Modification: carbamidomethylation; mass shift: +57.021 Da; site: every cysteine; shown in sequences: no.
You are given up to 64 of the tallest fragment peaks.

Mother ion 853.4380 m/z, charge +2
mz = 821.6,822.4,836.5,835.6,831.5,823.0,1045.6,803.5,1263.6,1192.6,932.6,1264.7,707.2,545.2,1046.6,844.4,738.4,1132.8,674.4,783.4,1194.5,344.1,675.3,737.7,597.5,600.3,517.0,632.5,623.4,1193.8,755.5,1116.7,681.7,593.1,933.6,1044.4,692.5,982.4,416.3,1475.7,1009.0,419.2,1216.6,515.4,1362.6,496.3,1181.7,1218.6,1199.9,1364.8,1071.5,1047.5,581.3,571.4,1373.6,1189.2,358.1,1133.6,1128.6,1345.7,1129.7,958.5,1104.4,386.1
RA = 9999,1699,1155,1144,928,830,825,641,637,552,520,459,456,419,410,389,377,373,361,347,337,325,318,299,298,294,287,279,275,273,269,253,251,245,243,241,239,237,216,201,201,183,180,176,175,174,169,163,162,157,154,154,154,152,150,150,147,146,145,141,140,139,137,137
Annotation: 416.3 [y3 +LRK]; 545.2 [y4 +E]; 674.4 [y5 +E]; 803.5 [y6 +E]; 932.6 [y7 +E]; 1045.6 [y8 +L]; 1192.6 [y9 +M[+15.9949]]; 1263.6 [y10 +A]; 632.5 [y10 2+]; 1475.7 [y12 +LV]; 738.4 [y12 2+]; 344.1 [b3 +SE[+14.0157]L]; 844.4 [p-H2O 2+]; 933.6 [y7 13C]; 1046.6 [y8 13C]; 1264.7 [y10 13C]
Possible sequences:
1) SE[+14.0157]LVAM[+15.9949]LEEEELRK (probable, 90%)
Modifications: methylation on E2 and oxidation on M6
Elemental formula: C72H124N18O27S
Calculated monoisotopic mass: 1704.8604 Da
Bonds covered: 10 of 13
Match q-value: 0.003

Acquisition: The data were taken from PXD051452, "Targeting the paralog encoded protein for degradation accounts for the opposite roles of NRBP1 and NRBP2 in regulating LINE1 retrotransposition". In terms of species, the sample is from Homo sapiens. Sample conditions: strain: MCF-7; material: cells; extract: immunoprecipitate, in-gel trypsin digest. Digest: trypsin. Fragment tolerance: 0.5 m/z.